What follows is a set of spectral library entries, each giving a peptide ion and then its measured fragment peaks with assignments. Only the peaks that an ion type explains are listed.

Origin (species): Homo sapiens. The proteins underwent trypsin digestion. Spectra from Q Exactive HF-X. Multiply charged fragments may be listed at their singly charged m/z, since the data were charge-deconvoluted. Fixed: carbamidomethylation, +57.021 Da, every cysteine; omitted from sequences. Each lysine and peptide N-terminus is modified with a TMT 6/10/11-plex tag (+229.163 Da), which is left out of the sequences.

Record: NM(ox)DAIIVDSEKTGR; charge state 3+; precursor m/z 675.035
112.087,112 = immonium R-NH3
158.093,116 = y(1)-NH3
175.119,695 = y(1)
230.171,1000 = intact tag
232.141,54 = y(2)
316.219,228 = a(1)
344.214,116 = b(1)
542.279,228 = b(3)-CH4SO
606.277,117 = b(3)
613.316,190 = b(4)-CH4SO
677.314,151 = b(4)
690.448,135 = y(4)
726.401,206 = b(5)-CH4SO
790.397,83 = b(5)
906.523,908 = y(6)
1004.523,105 = y(7)-NH3
1021.550,126 = y(7)
1053.582,114 = b(8)-CH4SO
1120.619,156 = y(8)
1233.703,154 = y(9)
1417.827,182 = y(11)
Estimated confidence: 99%

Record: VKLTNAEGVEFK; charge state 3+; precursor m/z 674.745
102.055,107 = immonium E
120.081,93 = immonium F
230.171,1000 = intact tag
301.245,66 = a(1)
329.240,92 = b(1)
376.277,448 = y(1)
523.346,146 = y(2)
652.389,158 = y(3)
658.504,44 = a(2)
686.498,119 = b(2)
750.452,74 = b(10)^2
771.588,72 = a(3)
799.583,72 = b(3)
808.480,135 = y(5)
872.636,52 = a(4)
900.632,93 = b(4)
986.681,67 = a(5)
1014.675,286 = b(5)
1057.720,114 = a(6)
1085.712,123 = b(6)
1186.761,75 = a(7)
1214.755,179 = b(7)
1271.776,270 = b(8)
1342.852,52 = a(9)
1370.846,74 = b(9)
2022.231,249 = precursor
Estimated confidence: 99%